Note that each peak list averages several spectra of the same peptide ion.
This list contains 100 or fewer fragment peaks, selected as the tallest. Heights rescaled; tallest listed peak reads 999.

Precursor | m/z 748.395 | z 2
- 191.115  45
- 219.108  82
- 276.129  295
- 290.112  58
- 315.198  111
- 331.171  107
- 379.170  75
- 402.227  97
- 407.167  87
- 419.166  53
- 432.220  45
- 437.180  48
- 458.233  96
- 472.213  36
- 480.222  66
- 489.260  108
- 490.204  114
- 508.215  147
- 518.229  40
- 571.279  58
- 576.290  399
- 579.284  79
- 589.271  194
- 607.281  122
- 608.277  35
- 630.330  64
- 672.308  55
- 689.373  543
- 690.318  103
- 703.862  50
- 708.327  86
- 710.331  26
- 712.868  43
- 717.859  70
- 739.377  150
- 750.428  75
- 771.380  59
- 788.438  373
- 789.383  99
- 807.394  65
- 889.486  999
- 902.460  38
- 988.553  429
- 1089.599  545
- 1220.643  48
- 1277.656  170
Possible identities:
1. AFGMTVTVISSSPAK	0.99
Molecular formula: C66H110N16O21S
Bonds covered: 12 of 14
Annotation: y3 315.198, y4 402.227, y5 489.260, y6 576.290, y7 689.373, y8 788.438, y9 889.486, y10 988.553, y11 1089.599, y12 1220.643, y13 1277.656, y14 2+ 712.868, b2 219.108, b3 276.129, b4 407.167, b5 508.215, b6 607.281, b7 708.327, b8 807.394, y13-H2O 2+ 630.330, y14-H2O 2+ 703.862, b5-H2O 490.204, b6-H2O 589.271, b7-H2O 690.318, b8-H2O 789.383, b9-H2O 902.460, a2 191.115, a4 379.170, a5 480.222, a6 579.284, prec-H2O 2+ 739.377, internal-GMT 290.112, internal-FGMT 437.180, b6 13C 608.277

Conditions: The specimen is from Zea mays. The spectra were recorded with CID fragmentation.